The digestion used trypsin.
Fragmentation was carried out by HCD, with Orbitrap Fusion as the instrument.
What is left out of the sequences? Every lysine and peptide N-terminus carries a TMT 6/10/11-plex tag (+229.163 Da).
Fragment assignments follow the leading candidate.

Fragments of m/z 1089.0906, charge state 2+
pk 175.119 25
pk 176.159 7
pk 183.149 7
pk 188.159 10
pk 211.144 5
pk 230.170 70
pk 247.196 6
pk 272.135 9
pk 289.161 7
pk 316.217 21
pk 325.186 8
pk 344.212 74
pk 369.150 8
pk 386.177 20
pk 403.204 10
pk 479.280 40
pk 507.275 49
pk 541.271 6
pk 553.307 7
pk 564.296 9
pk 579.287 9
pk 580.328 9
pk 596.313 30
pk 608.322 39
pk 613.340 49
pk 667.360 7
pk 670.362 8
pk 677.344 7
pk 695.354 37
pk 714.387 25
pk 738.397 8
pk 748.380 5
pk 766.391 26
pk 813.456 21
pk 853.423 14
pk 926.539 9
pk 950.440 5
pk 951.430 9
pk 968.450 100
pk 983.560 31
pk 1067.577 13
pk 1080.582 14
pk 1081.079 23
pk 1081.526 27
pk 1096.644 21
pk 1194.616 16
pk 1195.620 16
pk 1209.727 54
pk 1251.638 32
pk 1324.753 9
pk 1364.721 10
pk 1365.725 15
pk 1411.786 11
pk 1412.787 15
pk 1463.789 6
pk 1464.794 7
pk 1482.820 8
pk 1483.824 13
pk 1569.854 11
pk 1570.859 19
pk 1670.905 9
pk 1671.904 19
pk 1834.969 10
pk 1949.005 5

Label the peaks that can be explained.
175.12: y1 | 289.16: y2 | 403.20: y3 | 613.34: y5 | 714.39: y6 | 813.46: y7 | 926.54: y8 | 983.56: y9 | 1096.64: y10 | 1209.73: y11 | 1324.75: y12 | 1411.79: y13 | 1482.82: y14 | 1569.85: y15 | 1670.91: y16 | 344.21: b1 | 507.28: b2 | 608.32: b3 | 695.35: b4 | 766.39: b5 | 853.42: b6 | 968.45: b7 | 1081.53: b8 | 1194.62: b9 | 1251.64: b10 | 1364.72: b11 | 1463.79: b12 | 272.14: y2-NH3 | 386.18: y3-NH3 | 596.31: y5-NH3 | 677.34: b4-H2O | 748.38: b5-H2O | 950.44: b7-H2O | 951.43: b7-NH3 | 316.22: a1 | 479.28: a2 | 580.33: a3 | 667.36: a4 | 738.40: a5 | 1080.58: p-NH3^2+ | 183.15: PI-CO internal | 211.14: PI internal | 325.19: PIN internal | 230.17: cleaved tag | 1081.08: p-NH3^2+ 13C | 1195.62: b9 13C | 1365.73: b11 13C | 1412.79: y13 13C | 1464.79: b12 13C | 1483.82: y14 13C | 1570.86: y15 13C | 1671.90: y16 13C

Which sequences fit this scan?
NYTSASDILGIVTPINNR [99%]

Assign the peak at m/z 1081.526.
Ion: b8. m/z: 1081.526. Corresponds to the first 8 residues (NYTSASDI), charge 1+.

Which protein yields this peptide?
phospholipase A2 (CG6718, Q29R25), residues 684 to 701 (shared; other genes: 1).

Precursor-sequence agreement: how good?
With a calculated m/z of 1089.0918, the error comes to -1.1 ppm.